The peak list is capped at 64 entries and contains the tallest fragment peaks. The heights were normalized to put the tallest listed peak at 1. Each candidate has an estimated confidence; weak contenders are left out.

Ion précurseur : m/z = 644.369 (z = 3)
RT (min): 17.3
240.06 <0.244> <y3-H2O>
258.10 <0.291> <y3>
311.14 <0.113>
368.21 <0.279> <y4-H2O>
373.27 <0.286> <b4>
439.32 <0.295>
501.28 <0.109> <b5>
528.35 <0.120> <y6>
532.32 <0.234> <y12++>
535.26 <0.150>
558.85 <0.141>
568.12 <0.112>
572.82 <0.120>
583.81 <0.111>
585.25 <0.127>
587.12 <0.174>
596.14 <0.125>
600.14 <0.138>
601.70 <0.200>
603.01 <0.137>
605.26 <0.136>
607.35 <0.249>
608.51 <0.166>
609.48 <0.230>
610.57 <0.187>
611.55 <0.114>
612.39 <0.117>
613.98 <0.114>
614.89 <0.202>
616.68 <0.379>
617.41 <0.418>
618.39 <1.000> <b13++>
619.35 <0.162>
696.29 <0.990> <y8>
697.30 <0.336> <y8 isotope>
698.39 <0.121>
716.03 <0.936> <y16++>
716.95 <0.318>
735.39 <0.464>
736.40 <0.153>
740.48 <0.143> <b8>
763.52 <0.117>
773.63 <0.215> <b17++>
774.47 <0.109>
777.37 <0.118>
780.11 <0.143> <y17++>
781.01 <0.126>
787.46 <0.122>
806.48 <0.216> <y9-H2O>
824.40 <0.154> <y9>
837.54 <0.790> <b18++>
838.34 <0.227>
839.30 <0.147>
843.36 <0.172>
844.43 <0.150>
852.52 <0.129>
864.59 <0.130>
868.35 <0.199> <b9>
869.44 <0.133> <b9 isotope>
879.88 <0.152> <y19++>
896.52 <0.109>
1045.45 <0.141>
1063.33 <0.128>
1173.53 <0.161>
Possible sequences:
  TAAEKPAAKPAAKPAAAKPAA: 99%
Modified residues: none | Elemental formula: C86H147N25O25 | Theoretical neutral mass: 1930.1000 Da | Bonds covered: 10 of 20 | Source protein: Polyhydroxyalkanoate granule-associated protein GA2 (PP_5007, Q88D21) | Location: 187-207 | Taxon: Pseudomonas putida | Precursor neutral mass: 1930.085 Da | Specificity: one end was not made by the enzyme | Residues the ladder does not order: T1-A2, A3-E4, P6-A8, P10-A12, P14-A15, P19-A21

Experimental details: Sample source (organism): Pseudomonas putida KT2440. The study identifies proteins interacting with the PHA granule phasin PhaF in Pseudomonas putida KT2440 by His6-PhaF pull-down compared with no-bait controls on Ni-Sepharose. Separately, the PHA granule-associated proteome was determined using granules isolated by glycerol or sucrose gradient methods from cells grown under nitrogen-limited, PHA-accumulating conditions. Conditions of this sample: strain: KT2440; material: soluble cell lysate, Ni-Sepharose eluate; treatment: His6-PhaF bait pull-down; medium: M63 nitrogen-limited minimal medium with 15 mM sodium octanoate; time: 24 hours; extract: Ni-Sepharose affinity elution. The digestion used trypsin. Acquisition details: instrument LTQ Orbitrap Velos, fragmentation CID. The fragment scans are low resolution (about ±0.5 m/z).